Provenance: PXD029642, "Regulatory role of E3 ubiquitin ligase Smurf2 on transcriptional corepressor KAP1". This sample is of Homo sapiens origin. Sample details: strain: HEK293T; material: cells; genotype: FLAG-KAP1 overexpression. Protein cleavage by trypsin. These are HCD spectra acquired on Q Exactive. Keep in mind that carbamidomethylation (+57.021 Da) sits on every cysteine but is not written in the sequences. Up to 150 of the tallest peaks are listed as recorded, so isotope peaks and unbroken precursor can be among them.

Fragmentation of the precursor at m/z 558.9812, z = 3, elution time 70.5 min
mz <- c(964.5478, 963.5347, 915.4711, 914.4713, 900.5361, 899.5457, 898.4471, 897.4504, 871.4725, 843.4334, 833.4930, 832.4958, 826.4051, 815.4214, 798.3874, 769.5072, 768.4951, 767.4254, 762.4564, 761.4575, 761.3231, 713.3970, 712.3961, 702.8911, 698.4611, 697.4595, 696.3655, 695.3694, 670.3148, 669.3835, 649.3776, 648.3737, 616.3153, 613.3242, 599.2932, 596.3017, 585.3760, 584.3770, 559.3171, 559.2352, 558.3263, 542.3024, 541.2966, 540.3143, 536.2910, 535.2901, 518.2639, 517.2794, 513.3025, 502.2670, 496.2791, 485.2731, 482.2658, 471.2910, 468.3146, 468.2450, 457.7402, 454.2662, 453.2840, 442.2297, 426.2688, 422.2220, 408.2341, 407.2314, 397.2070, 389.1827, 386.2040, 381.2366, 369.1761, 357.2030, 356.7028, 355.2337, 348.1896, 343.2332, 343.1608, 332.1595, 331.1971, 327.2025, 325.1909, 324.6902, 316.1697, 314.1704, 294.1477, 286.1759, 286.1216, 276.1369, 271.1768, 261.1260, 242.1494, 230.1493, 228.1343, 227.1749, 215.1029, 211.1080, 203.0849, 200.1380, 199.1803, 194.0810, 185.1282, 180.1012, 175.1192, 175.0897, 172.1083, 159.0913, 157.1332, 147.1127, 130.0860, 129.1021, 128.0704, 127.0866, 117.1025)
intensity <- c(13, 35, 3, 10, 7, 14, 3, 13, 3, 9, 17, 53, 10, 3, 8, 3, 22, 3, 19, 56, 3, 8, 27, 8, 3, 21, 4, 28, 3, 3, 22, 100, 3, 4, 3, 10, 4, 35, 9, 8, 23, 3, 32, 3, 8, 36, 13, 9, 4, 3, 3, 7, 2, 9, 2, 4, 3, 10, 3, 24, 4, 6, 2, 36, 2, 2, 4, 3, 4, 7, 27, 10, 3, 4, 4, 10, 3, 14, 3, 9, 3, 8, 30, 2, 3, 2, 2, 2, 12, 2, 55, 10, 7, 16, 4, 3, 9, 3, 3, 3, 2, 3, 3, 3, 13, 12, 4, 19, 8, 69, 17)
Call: VQVDVK[Carbamyl]MAILQIM[Oxidation]K, probability 0.90
Modified residues: carbamylation on K6 and oxidation on M13 | Monoisotopic mass: 1673.9208 Da | Precursor mass error: +0.6 ppm | Cleavages seen: 12 of 13 | From protein: Transcription intermediary factor 1-beta (TRIM28, Q13263) | Location: 291-304 | Species: Homo sapiens | Residues whose order the peaks leave open: V1-Q2
Explained peaks: y1-H2O (129.1021) | y1-NH3 (130.0860) | y1 (147.1127) | int(AI-CO) (157.1332) | int(MA-CO) (175.0897) | int(AI) (185.1282) | int(IL-CO) (199.1803) | a2 (200.1380) | int(MA) (203.0849) | b2-NH3 (211.1080) | int(VD) (215.1029) | int(IL) (227.1749) | b2 (228.1343) | y2-CH4SO (230.1493) | int(LQ) (242.1494) | int(IM[Oxidation]) (261.1260) | int(VK[Carbamyl]) (271.1768) | y2-H2O (276.1369) | y2 (294.1477) | int(VDV) (314.1704) | int(MAI) (316.1697) | y5++ (324.6902) | y5++ M+1 (325.1909) | b3 (327.2025) | int(QVD) (343.1608) | y3-CH4SO (343.2332) | b6-NH3++ (348.1896) | int(ILQ) (355.2337) | b6++ (356.7028) | b6++ M+1 (357.2030) | y6++ (381.2366) | int(DVK[Carbamyl]) (386.2040) | int(QIM[Oxidation]) (389.1827) | y3 (407.2314) | y3 M+1 (408.2341) | b7++ (422.2220) | int(AILQ) (426.2688) | b4 (442.2297) | b8++ (457.7402) | int(ILQI) (468.3146) | y4-CH4SO (471.2910) | y8++ (482.2658) | int(VDVK[Carbamyl]) (485.2731) | int(LQIM[Oxidation]) (502.2670) | a5 (513.3025) | y4-H2O (517.2794) | y4-NH3 (518.2639) | y4 (535.2901) | y4 M+1 (536.2910) | b5 (541.2966) | b5 M+1 (542.3024) | y5-CH4SO (584.3770) | y5-CH4SO M+1 (585.3760) | y5 (648.3737) | y5 M+1 (649.3776) | b6-NH3 (695.3694) | y6-CH4SO (697.4595) | y6-CH4SO M+1 (698.4611) | b6 (712.3961) | b6 M+1 (713.3970) | y6 (761.4575) | y6 M+1 (762.4564) | y7-CH4SO (768.4951) | b7-NH3 (826.4051) | y7 (832.4958) | y7 M+1 (833.4930) | b7 (843.4334) | b8-NH3 (897.4504) | b8-NH3 M+1 (898.4471) | b8 (914.4713) | b8 M+1 (915.4711) | y8 (963.5347)